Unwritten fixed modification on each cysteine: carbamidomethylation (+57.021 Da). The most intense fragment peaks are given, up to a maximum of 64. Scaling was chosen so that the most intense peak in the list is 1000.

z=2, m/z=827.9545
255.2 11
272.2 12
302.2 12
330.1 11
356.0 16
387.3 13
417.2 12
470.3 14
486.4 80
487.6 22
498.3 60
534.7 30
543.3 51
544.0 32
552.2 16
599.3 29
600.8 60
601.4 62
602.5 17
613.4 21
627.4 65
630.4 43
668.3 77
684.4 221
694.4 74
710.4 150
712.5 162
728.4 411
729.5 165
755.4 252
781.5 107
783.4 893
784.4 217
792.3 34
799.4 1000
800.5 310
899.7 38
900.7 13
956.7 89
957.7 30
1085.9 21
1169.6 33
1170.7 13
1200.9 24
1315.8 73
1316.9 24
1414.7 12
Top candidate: [Formyl]-VLVDDEGAVKDVVIR
Estimated confidence: 85%
Elemental formula: C72H123N19O25
Calculated monoisotopic mass: 1653.8938 Da
Mass error: +0.4 ppm
Intensity explained: 55%
Protein's organism: Bacillus subtilis
Precursor neutral mass: 1653.894 Da
Residues the ladder does not order: V1-V3, A8-V9, I14-R15
Assigned peaks:
- 387.3: y_3 +VIR
- 486.4: y_4 +V
- 601.4: y_5 +D
- 729.5: y_6 +K
- 899.7: y_8 +AV
- 956.7: y_9 +G
- 543.3: y_10^2 +E
- 600.8: y_11^2 +D
- 1315.8: y_12 +D
- 1169.6: b_11
- 684.4: b_13^2 +VV
- 712.5: y_6-17
- 755.4: y_14-18^2
- 728.4: a_7
- 799.4: a_8
- 487.6: y_4+i
- 602.5: y_5+i
- 900.7: y_8+i
- 957.7: y_9+i
- 1170.7: b_11+i
- 1316.9: y_12+i

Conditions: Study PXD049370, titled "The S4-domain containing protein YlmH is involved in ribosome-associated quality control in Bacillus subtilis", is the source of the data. The specimen is from Bacillus subtilis subsp. subtilis str. 168. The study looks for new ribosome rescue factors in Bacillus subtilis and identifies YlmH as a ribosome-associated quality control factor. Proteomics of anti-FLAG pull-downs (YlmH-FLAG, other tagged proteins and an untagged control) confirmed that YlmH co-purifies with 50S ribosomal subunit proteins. FLAG-tagged protein pulled down with anti-FLAG M2 beads from LB-grown cells, SDS-PAGE, in-gel trypsin digestion, C18 cleanup; Easy-nLC 1200, 50 cm C18 column, 60 min gradient, Q Exactive Plus, HCD, label-free. The sample was digested using trypsin. Acquisition was done on Q Exactive Plus. Fragment tolerance: 0.5 m/z.